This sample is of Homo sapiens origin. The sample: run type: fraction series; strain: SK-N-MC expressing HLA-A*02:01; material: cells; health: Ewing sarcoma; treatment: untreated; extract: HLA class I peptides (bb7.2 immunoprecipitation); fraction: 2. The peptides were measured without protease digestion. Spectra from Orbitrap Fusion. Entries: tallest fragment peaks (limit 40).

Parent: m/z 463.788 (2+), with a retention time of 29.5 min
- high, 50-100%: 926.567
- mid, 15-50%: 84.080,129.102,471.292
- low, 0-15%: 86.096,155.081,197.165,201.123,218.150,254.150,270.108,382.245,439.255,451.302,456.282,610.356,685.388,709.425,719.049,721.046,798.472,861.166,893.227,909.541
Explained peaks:
218.150 → y2+
471.292 → y5+
685.388 → y7+
798.472 → y8+
456.282 → b4+
610.356 → b6+
709.425 → b7+
201.123 → y2-NH3+
439.255 → b4-NH3+
926.567 → parent+
254.150 → PGV internal
270.108 → DPG internal
382.245 → PGVK internal
84.080 → imm K-NH3
86.096 → imm L/I
Candidates:
1) KLVDPGVKA - 99%
Formula: C42H75N11O12 | Theoretical neutral mass: 925.5597 Da | Matched intensity: 83% | Backbone bonds with an ion: 5 of 8 | Protein's organism: Homo sapiens | Measured neutral mass: 925.561 Da | Residues whose order the peaks leave open: V3-D4, P5-G6, K8-A9